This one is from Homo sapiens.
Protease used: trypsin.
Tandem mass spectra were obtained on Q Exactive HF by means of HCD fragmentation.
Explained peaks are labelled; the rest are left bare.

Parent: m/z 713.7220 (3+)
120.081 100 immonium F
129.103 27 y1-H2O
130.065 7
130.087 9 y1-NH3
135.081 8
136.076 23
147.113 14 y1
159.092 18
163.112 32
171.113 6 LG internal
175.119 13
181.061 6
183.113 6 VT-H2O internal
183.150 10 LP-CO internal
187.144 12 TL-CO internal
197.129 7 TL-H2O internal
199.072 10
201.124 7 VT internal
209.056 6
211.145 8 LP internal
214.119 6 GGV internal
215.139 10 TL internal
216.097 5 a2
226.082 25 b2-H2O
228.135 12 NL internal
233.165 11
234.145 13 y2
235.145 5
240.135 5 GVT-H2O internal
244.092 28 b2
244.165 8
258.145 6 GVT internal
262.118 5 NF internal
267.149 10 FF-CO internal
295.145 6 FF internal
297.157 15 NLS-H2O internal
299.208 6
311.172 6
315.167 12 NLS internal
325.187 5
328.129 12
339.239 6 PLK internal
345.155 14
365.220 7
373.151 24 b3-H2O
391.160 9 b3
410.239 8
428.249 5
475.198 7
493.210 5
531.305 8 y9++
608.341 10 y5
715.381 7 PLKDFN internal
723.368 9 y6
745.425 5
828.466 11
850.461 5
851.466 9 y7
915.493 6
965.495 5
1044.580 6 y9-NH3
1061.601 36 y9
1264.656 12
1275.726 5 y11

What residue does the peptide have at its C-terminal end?
Lysine, i.e. K.

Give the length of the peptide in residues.
A total of 19 residues.

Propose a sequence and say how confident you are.
1) ENFFLGGVTLPLKDFNLSK [99%]

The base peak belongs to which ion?
Ion immonium F is the peak at m/z 120.081: the immonium ion of phenylalanine.

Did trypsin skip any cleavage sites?
The peptide has 1, after K13.

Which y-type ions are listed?
y1, y2, y5, y6, y7, y9 and y11.